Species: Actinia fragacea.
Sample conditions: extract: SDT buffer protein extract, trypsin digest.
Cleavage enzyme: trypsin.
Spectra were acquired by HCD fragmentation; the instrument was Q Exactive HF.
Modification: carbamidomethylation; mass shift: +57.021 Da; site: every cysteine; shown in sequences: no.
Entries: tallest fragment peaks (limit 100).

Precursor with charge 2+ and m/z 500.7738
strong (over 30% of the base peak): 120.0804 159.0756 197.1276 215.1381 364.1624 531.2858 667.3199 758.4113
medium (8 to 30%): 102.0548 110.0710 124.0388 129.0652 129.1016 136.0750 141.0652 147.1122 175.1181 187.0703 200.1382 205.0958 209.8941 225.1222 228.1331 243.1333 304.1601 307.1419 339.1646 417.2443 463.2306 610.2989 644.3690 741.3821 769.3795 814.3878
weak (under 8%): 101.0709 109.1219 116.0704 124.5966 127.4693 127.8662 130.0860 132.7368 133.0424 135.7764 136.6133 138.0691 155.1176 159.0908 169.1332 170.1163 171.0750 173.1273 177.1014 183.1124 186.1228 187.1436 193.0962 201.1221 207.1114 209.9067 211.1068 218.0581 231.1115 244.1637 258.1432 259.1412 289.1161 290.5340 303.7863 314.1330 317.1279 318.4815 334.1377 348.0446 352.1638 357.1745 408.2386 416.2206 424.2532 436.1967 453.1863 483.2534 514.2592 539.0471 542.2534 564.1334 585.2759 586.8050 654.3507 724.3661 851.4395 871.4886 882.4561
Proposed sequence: EINLNLER [99%]
Molecular formula: C42H73N13O15; Theoretical neutral mass: 999.5349 Da; Mass error: -1.9 ppm; Share of listed intensity explained: 34%; Protein match: Major antigen-like (LOC116302482, A0A6P8ILJ0); Measured neutral mass: 999.533 Da
Fragment matches:
- a1, 102.0548
- y1, 175.1181
- a2, 215.1381
- b2-H2O, 225.1222
- b2, 243.1333
- y2, 304.1601
- b3-H2O, 339.1646
- b3, 357.1745
- y3, 417.2443
- y4-NH3, 514.2592
- y4, 531.2858
- y5, 644.3690
- y6-NH3, 741.3821
- y6, 758.4113
- y7, 871.4886
Looks chimeric with: GEFGFVGCK, 2+, precursor 500.73. Ions: y1 147.1122, b2 187.0703, y2 307.1419, b3 334.1377, y3 364.1624, y4 463.2306, y5 610.2989, y6 667.3199, y7 814.3878